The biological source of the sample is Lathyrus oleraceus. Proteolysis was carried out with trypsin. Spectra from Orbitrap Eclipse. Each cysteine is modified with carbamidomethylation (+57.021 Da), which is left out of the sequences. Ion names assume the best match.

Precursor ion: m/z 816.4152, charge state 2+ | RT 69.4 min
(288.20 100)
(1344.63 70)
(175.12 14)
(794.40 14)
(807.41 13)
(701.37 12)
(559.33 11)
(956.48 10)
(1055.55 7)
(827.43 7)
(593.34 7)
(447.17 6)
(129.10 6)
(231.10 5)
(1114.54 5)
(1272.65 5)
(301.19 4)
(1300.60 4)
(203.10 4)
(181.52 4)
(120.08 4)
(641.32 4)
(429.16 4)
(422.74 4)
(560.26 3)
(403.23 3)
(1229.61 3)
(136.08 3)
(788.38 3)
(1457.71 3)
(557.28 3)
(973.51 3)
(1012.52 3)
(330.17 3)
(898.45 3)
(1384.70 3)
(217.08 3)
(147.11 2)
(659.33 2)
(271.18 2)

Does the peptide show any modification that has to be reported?
No, nothing to report.

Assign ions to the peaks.
y1 175.12
y2 288.20
y3 403.23
y4 559.33
y7^2 422.74
y8 973.51
y10^2 593.34
y12^2 701.37
b2 231.10
b4 447.17
b5 560.26
b6 659.33
b7 788.38
b11 1229.61
b12 1344.63
b13 1457.71
y2-NH3 271.18
y7-NH3 827.43
y8-NH3 956.48
y9-NH3 1055.55
y12-NH3 1384.70
b4-H2O 429.16
b6-H2O 641.32
a2 203.10
precursor-H2O^2 807.41
int ES 217.08
int SEL 330.17

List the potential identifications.
TESELVEAVDRDLR
How sure: very high

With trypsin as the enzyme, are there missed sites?
Count: 1. Location: after R11.

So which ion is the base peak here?
m/z 288.20 is y2: the last 2 residues (LR), charge 1+.

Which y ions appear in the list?
y1, y2, y3, y4, y7, y8, y10 and y12.

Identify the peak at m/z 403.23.
At m/z 403.23: y3, corresponding to the last 3 residues (DLR), charge 1+.